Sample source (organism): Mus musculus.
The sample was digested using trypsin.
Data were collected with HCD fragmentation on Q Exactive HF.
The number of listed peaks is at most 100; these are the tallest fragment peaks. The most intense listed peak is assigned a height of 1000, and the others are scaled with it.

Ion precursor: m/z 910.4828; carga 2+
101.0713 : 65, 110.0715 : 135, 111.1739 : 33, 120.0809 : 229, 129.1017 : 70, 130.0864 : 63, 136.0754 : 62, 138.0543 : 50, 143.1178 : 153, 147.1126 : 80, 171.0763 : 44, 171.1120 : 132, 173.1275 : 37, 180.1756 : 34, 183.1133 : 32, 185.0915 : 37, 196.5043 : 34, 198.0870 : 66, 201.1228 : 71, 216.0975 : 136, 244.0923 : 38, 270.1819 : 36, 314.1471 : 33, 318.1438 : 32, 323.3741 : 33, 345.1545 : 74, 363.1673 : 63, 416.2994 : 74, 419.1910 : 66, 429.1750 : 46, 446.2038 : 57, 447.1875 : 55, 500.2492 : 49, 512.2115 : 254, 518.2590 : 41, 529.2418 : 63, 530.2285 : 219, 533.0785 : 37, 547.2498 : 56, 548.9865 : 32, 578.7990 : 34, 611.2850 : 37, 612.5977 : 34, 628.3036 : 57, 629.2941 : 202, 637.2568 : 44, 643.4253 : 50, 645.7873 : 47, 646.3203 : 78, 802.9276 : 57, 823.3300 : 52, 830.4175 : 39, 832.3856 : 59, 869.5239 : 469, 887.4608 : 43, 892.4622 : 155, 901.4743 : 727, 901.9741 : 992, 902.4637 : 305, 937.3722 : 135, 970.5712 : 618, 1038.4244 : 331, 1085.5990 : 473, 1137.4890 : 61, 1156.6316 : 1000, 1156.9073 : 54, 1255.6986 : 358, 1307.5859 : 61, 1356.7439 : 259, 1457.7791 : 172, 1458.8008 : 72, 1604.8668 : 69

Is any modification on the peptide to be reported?
No, there is none to report.

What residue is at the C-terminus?
K, lysine.

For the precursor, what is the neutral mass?
Result 1818.951 Da; calc: (m/z − 1.00728) × 2.

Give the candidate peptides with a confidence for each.
QSFTTVADTPENLRLK (firm)

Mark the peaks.
147.1126: y1; 416.2994: y3; 643.4253: y5; 869.5239: y7; 970.5712: y8; 1085.5990: y9; 1156.6316: y10; 1255.6986: y11; 1356.7439: y12; 1457.7791: y13; 1604.8668: y14; 802.9276: y14++; 216.0975: b2; 363.1673: b3; 129.1017: y1-H2O; 130.0864: y1-NH3; 198.0870: b2-H2O; 345.1545: b3-H2O; 446.2038: b4-H2O; 447.1875: b4-NH3; 547.2498: b5-H2O; 646.3203: b6-H2O; 832.3856: b8-H2O; 101.0713: a1; 901.4743: prec-H2O++; 901.9741: prec-NH3++; 143.1178: int VA-CO; 171.1120: int VA; 173.1275: int TV-CO; 183.1133: int TV-H2O; 201.1228: int TV; 244.0923: int EN; 120.0809: immonium F

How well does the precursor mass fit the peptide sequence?
Calculation gives m/z 910.4811, hence an error of +1.9 ppm.